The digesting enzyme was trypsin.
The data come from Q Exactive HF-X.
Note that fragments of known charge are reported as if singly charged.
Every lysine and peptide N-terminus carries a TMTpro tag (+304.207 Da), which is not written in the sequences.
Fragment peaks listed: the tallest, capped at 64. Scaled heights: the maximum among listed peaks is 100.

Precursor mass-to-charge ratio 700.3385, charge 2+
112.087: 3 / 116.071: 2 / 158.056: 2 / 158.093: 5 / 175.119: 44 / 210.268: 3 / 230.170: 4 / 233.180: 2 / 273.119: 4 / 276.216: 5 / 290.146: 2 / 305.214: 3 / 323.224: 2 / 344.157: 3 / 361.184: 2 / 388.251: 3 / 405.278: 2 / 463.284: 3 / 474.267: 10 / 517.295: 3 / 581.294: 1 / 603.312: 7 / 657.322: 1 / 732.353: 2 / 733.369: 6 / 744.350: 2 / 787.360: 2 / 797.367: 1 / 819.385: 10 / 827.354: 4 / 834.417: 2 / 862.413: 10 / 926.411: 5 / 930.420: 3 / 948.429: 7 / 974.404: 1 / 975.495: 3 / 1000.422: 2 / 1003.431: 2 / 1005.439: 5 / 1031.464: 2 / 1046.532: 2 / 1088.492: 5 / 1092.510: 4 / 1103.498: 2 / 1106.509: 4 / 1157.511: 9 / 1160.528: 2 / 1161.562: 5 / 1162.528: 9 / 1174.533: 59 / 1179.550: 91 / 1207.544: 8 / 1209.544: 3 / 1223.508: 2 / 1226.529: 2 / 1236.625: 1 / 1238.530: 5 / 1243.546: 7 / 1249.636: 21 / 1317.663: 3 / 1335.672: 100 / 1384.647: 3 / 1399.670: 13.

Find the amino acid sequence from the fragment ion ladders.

The uncharged mass of the precursor at m/z 700.3385 (2+) is 1398.662 Da.

y series read C-terminus first; origin at water plus a proton (19.018):
y1 175.119: +156.101 = R
y2 290.146: +115.027 = D
y3 361.184: +71.038 = A
y4 474.267: +113.083 = L/I
y5 603.312: +129.045 = E
y6 732.353: +129.041 = E
y7 819.385: +87.032 = S
y8 948.429: +129.044 = E
MH+ - last y ion: 451.24 = M(+15.99) with the terminal +304.21

b-ion series, N-terminus onward, starting at 1.007 (a proton):
b2 581.294: +580.287 = maybe E + M(+15.99), after taking off the terminal +304.21; order not shown
b4 797.367: +216.073 = maybe D + T, or E + S; order not shown
b5 926.411: +129.044 = E

The matching sequence is M(+15.99)ESEELADR, which has a calculated mass of 1398.662 Da. These steps cannot tell L from I.

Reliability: almost certain, 99%
Explained peaks: 112.087: imm R-NH3, 158.093: y1-NH3, 175.119: y1, 273.119: y2-NH3, 290.146: y2, 305.214: whole tag, 344.157: y3-NH3, 361.184: y3, 474.267: y4, 517.295: b2-CH4SO, 581.294: b2, 603.312: y5, 732.353: y6, 733.369: b4-CH4SO, 797.367: b4, 819.385: y7, 862.413: b5-CH4SO, 926.411: b5, 930.420: y8-H2O, 948.429: y8, 975.495: b6-CH4SO, 1046.532: b7-CH4SO, 1161.562: b8-CH4SO, 1207.544: b8-H2O, 1399.670: parent